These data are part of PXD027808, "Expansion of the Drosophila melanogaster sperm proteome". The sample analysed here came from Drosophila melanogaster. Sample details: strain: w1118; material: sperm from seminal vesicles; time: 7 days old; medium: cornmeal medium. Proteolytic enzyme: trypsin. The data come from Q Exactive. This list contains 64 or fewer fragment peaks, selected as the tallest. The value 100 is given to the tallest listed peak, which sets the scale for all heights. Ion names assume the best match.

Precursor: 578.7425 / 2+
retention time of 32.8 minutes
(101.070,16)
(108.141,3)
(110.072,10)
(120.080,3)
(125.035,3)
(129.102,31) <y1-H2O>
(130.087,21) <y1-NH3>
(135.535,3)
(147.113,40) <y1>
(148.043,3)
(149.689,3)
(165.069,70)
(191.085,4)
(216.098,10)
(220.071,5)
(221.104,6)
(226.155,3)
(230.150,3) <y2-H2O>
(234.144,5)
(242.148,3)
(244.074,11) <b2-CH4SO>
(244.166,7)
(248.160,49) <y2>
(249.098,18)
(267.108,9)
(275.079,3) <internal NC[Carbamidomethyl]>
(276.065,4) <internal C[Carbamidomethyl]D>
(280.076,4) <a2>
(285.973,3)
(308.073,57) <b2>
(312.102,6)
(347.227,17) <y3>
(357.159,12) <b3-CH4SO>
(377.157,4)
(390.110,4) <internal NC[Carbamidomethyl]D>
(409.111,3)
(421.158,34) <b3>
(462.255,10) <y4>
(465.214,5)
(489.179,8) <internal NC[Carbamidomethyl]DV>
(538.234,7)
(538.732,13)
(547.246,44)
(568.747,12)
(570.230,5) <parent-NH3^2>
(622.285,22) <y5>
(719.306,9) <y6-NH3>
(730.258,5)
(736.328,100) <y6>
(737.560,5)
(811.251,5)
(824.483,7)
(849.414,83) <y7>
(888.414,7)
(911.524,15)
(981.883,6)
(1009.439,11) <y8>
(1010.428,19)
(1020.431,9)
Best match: M[Oxidation]C[Carbamidomethyl]LNC[Carbamidomethyl]DVTK [99%]
Mods: oxidation on M1, carbamidomethylation on C2 and carbamidomethylation on C5 | Monoisotopic mass: 1155.4723 Da | Share of listed intensity explained: 60% | Species: Drosophila melanogaster | Precursor neutral mass: 1155.470 Da | Order not fixed by the main ion series: none